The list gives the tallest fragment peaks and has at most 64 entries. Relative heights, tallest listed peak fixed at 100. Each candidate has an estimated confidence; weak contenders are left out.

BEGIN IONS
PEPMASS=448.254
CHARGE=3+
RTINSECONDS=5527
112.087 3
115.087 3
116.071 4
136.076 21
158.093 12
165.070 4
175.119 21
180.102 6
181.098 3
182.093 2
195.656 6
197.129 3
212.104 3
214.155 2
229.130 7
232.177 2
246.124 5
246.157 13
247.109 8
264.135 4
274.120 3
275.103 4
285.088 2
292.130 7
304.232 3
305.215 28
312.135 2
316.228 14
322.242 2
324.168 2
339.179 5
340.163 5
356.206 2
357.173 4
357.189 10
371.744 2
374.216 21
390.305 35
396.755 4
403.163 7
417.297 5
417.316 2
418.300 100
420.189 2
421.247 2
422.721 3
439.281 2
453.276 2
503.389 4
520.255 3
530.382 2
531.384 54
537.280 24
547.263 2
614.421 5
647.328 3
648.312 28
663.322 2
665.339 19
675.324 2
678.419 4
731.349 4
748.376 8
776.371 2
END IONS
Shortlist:
#1 [+304.2071]-ILM[+15.9949]QYQAR (prob. 99%)
Bond coverage: 7 of 7
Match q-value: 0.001
Taxon: Mus musculus
Residues the ladder does not order: none
Fragment assignments:
ion	m/z
imm R-NH3	112.087
imm Y	136.076
y1-NH3	158.093
y1	175.119
y2-NH3	229.130
y2	246.157
internal QY-CO	264.135
internal QY	292.130
tag ion	305.215
y3-H2O	356.206
y3-NH3	357.189
y3	374.216
a1	390.305
b1	418.300
internal QYQ	420.189
a2	503.389
y4-NH3	520.255
b2	531.384
y4	537.280
b3-CH4SO	614.421
y5-NH3	648.312
y5	665.339
b3	678.419
y6-CH4SO	748.376

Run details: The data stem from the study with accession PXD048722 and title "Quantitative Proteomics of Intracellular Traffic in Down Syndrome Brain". Sample: Mus musculus. Sample details: strain: Ts65Dn x B6C3F1 offspring; material: cerebral cortex synaptic fraction; extract: Triton-insoluble synaptic fraction. Proteins were proteolysed with trypsin. The mass spectrometer was Orbitrap Fusion.